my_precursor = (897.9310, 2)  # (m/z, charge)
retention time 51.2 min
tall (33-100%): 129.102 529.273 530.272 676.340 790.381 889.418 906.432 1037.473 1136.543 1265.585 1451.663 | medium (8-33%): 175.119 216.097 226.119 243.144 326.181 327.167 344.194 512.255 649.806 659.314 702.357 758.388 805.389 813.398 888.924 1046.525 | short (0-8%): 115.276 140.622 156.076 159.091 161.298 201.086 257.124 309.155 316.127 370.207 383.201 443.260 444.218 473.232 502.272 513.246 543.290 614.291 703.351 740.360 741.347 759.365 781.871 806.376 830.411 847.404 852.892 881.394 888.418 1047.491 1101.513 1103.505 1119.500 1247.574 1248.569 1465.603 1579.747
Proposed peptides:
#1 TNKWEVMTEFPQER - 99%
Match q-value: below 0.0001; From protein: Kelch-like protein 41 (Klhl41, A2AUC9); Observed mass: 1793.847 Da
Annotated peaks: immonium W 159.09, y(1) 175.12, b(2) 216.10, PQ internal 226.12, NK internal 243.14, WE internal 316.13, b(3)-H2O 326.18, b(3)-NH3 327.17, b(3) 344.19, b(4)-NH3 513.25, y(4) 529.27, b(4) 530.27, KWEV internal 543.29, b(5) 659.31, y(5) 676.34, b(6) 758.39, y(12)-NH3++ 781.87, y(12)++ 790.38, y(6) 805.39, y(13)++ 847.40, y(7)-H2O 888.42, prec-H2O++ 888.92, b(7) 889.42, y(7) 906.43, y(8) 1037.47, b(9)-H2O 1101.51, y(9) 1136.54, y(10)-H2O 1247.57, b(10)-H2O 1248.57, y(10) 1265.59, y(11) 1451.66, y(12) 1579.75

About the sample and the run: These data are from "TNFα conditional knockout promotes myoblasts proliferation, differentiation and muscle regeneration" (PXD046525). The sample was sourced from Mus musculus. Proteolysis was carried out with trypsin. The instrument was Orbitrap Exploris 480, and the fragmentation method was HCD.